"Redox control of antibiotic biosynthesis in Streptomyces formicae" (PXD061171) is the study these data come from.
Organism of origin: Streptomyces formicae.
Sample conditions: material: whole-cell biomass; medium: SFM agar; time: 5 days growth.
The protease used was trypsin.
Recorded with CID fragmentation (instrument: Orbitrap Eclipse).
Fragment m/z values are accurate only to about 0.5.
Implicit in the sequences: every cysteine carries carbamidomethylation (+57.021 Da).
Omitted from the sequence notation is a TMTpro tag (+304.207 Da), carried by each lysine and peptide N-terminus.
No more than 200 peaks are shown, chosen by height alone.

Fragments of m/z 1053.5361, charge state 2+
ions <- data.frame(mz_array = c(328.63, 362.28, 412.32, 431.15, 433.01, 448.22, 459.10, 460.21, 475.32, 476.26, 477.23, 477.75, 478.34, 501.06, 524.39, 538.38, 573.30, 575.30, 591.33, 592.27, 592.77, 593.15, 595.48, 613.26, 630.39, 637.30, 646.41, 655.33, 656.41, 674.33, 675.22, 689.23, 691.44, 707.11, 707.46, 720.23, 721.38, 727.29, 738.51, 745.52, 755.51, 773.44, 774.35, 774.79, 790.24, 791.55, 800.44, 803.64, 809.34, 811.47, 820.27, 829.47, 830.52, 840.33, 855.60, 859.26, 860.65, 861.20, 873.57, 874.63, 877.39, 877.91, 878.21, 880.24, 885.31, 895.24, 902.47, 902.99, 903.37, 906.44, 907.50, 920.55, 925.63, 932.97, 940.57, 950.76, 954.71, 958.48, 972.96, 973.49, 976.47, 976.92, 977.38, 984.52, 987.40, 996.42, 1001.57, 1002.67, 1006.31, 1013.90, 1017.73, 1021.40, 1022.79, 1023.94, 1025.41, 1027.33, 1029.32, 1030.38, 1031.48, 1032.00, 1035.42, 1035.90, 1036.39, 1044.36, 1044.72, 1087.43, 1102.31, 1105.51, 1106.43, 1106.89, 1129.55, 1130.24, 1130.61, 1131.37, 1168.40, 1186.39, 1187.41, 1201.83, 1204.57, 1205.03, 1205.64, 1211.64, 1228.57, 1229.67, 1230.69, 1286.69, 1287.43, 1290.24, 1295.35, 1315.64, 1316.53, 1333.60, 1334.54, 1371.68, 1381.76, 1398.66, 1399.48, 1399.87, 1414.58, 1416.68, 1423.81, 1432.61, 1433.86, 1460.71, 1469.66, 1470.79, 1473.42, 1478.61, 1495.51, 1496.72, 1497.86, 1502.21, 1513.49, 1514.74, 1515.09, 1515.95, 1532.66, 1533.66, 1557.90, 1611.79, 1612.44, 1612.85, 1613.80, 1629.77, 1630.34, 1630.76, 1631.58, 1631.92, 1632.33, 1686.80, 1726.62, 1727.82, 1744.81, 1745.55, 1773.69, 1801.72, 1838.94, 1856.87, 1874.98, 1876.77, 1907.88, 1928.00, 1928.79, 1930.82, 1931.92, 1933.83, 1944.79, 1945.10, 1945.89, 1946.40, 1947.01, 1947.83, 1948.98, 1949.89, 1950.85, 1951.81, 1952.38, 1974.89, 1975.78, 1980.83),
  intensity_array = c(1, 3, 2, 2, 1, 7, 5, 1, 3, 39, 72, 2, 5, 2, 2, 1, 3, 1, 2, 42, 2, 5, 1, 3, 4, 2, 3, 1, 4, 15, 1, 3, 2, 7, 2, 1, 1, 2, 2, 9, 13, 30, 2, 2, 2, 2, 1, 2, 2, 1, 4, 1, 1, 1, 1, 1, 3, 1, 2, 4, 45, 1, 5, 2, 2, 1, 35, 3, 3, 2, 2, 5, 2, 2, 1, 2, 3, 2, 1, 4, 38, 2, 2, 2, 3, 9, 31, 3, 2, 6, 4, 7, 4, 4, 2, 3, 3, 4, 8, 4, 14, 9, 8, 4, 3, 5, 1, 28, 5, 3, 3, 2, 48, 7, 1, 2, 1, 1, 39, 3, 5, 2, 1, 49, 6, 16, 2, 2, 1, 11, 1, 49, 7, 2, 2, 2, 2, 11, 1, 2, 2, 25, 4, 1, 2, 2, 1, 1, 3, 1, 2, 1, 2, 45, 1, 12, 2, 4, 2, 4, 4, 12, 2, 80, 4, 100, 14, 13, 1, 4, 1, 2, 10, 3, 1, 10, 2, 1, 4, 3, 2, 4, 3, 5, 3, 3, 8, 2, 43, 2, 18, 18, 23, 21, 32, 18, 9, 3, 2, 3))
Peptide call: GNPTVEVEVGLDDGSTGR (very high, 99%)
Chemical formula: C81[13C]7H145N23[15N]2O34; Monoisotopic mass: 2105.0561 Da; Mass error: +0.7 ppm; Intensity explained: 63%; Backbone bonds with an ion: 16 of 17; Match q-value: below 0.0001; Source protein: Enolase (eno, A0ABY3WSE9); Measured neutral mass: 2105.058 Da; Residues whose order the peaks leave open: S15-T16
Identified fragments: y5 477.23 | y6 592.27 | y8 820.27 | y9 877.39 | y10 976.47 | y11 1105.51 | y12 1204.57 | y13 1333.60 | y14 1432.61 | y15 1533.66 | y16 1630.76 | y17 1744.81 | b1 362.28 | b2 476.26 | b3 573.30 | b4 674.33 | b5 773.44 | b6 902.47 | b7 1001.57 | b8 1130.61 | b9 1229.67 | b10 1286.69 | b11 1399.87 | b12 1514.74 | b13 1629.77 | b14 1686.80 | b16 1874.98 | b17 1931.92 | y7-H2O 689.23 | y10-H2O 958.48 | y11-H2O 1087.43 | y13-H2O 1315.64 | b4-H2O 656.41 | b5-H2O 755.51 | b7-NH3 984.52 | b13-H2O 1611.79 | a2 448.22 | a4 646.41 | a5 745.52 | a7 973.49 | b13-NH3 or y16-H2O 1612.85 | b4 iso1 675.22 | b5 iso1 774.35 | b7 iso1 1002.67 | y11 iso1 1106.43 | b9 iso1 1230.69 | y13-H2O iso1 1316.53 | y13 iso1 1334.54 | y16 iso1 1631.58